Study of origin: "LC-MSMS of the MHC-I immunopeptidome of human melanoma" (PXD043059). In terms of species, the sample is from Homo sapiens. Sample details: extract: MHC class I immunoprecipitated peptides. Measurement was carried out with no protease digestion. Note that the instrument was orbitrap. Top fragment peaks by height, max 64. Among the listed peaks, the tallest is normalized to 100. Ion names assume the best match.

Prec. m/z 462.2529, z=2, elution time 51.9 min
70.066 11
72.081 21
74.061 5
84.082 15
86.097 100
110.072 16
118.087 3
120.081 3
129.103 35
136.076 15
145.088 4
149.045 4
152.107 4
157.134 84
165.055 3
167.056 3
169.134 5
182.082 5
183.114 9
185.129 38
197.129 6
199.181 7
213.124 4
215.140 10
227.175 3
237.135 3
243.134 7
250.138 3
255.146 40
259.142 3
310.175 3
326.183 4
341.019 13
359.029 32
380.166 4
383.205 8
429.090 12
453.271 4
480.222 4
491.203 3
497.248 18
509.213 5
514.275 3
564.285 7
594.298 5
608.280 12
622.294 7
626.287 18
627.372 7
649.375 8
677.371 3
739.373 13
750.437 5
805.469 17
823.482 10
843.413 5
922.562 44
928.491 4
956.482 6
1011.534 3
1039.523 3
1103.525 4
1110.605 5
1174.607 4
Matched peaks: 118.087 [y1], 255.146 [y2], 326.183 [y3], 383.205 [y4], 497.248 [y5], 626.287 [y6], 739.373 [y7], 185.129 [b2], 237.135 [y2-18], 480.222 [y5-17], 608.280 [y6-18], 157.134 [a2], 199.181 [internal LL-28], 215.140 [internal LE-28], 227.175 [internal LL], 243.134 [internal LE], 380.166 [internal NGAH], 72.081 [V immonium], 86.097 [L/I immonium], 110.072 [H immonium]
Proposed sequence: ALLENGAHV
Conf.: confident, 99%
PTMs: none
Theoretical neutral mass: 922.4872 Da
Error: +4.3 ppm
Precursor neutral mass: 922.491 Da
Residues the ladder does not order: A1-L2